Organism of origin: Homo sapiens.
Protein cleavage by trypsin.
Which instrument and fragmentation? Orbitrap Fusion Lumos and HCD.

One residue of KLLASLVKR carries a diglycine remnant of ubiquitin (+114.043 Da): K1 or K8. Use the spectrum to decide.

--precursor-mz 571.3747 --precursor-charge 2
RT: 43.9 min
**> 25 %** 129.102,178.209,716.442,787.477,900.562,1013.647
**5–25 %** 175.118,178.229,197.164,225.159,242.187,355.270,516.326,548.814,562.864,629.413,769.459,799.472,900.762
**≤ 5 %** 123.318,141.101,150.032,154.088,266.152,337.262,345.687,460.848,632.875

KLLASLVK(gg)R, modified at K8. Placement on K8 fits y6 at 787.477, y7 at 900.562 and y8 at 1013.647; placement on K1 does not.

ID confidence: near certain
What each peak is: 175.118 [y1], 225.159 [b2-NH3], 242.187 [b2], 337.262 [b3-H2O], 355.270 [b3], 516.326 [y3], 562.864 [precursor-NH3(2+)], 629.413 [y4], 716.442 [y5], 787.477 [y6], 900.562 [y7], 1013.647 [y8]